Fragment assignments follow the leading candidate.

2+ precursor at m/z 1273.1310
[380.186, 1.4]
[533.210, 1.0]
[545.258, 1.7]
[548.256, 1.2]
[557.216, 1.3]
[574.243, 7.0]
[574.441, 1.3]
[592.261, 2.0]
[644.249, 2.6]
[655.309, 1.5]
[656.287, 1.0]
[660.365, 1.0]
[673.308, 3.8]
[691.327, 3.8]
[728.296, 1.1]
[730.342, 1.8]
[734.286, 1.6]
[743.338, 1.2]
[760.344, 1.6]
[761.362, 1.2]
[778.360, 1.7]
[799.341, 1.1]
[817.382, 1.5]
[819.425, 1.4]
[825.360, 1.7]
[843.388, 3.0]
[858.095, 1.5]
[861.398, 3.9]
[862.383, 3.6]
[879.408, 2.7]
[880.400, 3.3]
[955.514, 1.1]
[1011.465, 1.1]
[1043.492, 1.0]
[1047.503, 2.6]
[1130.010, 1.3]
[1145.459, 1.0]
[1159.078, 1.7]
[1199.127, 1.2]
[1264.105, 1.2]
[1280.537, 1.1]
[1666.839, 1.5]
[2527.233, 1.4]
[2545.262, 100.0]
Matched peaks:
660.365,y6
1666.839,y16
592.261,b6
691.327,b7
778.360,b8
879.408,b9
1047.503,b11
574.243,b6-H2O
673.308,b7-H2O
760.344,b8-H2O
861.398,b9-H2O
862.383,b9-NH3
1264.105,p-H2O++
2545.262,p
Possible peptides:
#1 SSTSQTVSTPAPEPVIDSTEAIEAK - 90%
Error: +1.2 ppm
Intensity explained: 75%
Backbone bonds with an ion: 6 of 24
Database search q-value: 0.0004
Measured neutral mass: 2544.247 Da

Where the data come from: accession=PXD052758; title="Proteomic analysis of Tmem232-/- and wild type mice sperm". The sample comes from Mus musculus. Conditions of this sample: material: sperm from caudal epididymis; time: 8 weeks old; multiplexed genotypes: Tmem232 knockout and wild type. The protein sample was treated with trypsin for digestion. The data come from timsTOF Pro. Where isotope peaks gave a fragment's charge, it was converted to its singly charged m/z.